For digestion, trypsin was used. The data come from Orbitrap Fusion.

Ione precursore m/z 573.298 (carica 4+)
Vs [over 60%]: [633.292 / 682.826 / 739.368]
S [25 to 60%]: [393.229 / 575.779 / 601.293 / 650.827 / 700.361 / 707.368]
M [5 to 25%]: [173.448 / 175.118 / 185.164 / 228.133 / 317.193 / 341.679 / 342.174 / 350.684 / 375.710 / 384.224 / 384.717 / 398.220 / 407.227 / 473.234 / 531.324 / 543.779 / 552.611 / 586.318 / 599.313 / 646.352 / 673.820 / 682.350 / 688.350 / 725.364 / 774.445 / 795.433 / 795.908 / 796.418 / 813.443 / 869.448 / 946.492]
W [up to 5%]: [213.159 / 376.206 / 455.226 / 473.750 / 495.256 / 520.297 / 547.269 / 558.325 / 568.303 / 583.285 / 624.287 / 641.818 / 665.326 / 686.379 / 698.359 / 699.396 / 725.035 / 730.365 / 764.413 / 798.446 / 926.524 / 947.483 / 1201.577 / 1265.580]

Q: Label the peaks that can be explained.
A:
ion	m/z
y1	175.118
y3	317.193
y5	531.324
y6	646.352
y7	774.445
y9	946.492
y9++	473.750
y10++	547.269
y11++	575.779
y12	1265.580
y12++	633.292
y13++	682.826
y14++	739.368
y15++	795.908
y19+++	688.350
b2	228.133
b5	599.313
b6	700.361
b6++	350.684
b7	813.443
b7++	407.227
b8	926.524
b19+++	682.350
y11-CH4SO++	543.779
y12-CH4SO	1201.577
y12-CH4SO++	601.293
y12-H2O++	624.287
y13-CH4SO++	650.827
y13-H2O++	673.820
y14-CH4SO++	707.368
y14-H2O++	730.365
b6-H2O++	341.679
b6-NH3++	342.174
b7-H2O	795.433
b7-NH3	796.418
b7-H2O++	398.220
int. IV-CO	185.164
int. IV	213.159
int. KENT	473.234

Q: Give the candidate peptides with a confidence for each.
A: VQKENTIIVDGM(ox)GDKDTIAAR (confidence 99%)

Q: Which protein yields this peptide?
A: Chaperonin GroEL (groL, A0A3E2VRF1, Enterocloster citroniae), residues 323 to 343; it is shared, with other genes numbering 1.